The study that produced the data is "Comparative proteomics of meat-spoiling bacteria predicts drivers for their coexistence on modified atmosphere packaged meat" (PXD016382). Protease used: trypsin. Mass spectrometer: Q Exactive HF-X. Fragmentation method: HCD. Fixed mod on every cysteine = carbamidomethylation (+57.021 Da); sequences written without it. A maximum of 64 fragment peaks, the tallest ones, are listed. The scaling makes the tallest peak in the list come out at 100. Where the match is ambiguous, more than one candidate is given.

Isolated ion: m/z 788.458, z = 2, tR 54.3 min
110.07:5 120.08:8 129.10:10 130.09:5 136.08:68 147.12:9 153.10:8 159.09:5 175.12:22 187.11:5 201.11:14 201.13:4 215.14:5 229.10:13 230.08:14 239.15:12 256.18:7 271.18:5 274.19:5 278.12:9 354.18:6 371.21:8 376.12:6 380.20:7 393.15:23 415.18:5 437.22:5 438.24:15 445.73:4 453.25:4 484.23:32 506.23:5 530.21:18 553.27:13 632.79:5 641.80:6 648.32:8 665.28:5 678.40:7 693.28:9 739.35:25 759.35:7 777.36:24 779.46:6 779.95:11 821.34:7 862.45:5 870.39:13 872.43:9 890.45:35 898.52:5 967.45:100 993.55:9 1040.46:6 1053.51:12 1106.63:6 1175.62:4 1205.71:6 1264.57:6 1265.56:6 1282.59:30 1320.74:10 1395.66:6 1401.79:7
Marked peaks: 175.12 y1 | 678.40 y5 | 993.55 y8 | 1106.63 y9 | 1205.71 y10 | 1320.74 y11 | 256.18 b2 | 371.21 b3 | 898.52 b8 | 1175.62 b10 | 1401.79 b12 | 271.18 y2-NH3 | 239.15 b2-NH3 | 354.18 b3-NH3 | 453.25 b4-NH3 | 779.46 precursor-H2O²⁺ | 779.95 precursor-NH3²⁺ | 506.23 int VENY | 136.08 Y immonium
Rank 1: VRDVLSVENYLLR
Assignment confidence: very strong
Mods: none; Bond coverage: 7 of 12; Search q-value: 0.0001; Measured neutral mass: 1574.901 Da
Looks chimeric with: EIHGPNELYNDIPMWDYQK, charge 3, m/z 788.04; its peaks: 147.12 y1 | 380.20 b3 | 437.22 b4 | 438.24 y3 | 553.27 y4 | 648.32 b6 | 739.35 y5 | 777.36 b7 | 870.39 y6 | 890.45 b8 | 967.45 y7 | 1053.51 b9 | 1282.59 b11 | 1395.66 b12